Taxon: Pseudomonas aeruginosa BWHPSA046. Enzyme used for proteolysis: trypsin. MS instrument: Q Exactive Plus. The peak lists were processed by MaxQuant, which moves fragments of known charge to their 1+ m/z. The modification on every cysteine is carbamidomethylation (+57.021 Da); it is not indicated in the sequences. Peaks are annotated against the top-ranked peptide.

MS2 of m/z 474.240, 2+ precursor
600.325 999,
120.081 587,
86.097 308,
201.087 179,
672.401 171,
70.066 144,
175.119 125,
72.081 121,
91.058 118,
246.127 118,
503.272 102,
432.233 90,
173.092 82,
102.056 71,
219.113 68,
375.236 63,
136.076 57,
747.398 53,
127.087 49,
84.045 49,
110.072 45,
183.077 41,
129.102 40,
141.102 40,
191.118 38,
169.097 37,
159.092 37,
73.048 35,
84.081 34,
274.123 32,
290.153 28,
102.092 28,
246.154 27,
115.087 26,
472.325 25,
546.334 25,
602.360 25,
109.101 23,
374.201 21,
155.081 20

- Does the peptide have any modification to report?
  No.

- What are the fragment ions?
  imm(P) (70.07); imm(E-H2O) (84.05); a1 (102.06); imm(F) (120.08); internal PA-CO (141.10); imm(W) (159.09); internal PA (169.10); a2 (173.09); y1 (175.12); b2-H2O (183.08); internal AF-CO (191.12); b2 (201.09); internal AF (219.11); y2 (246.15); y6 2+ (374.20); y3 (432.23); y4 (503.27); y5 (600.33); y6 (747.40)

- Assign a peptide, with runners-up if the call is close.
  {"EAFPAWAR": 0.99}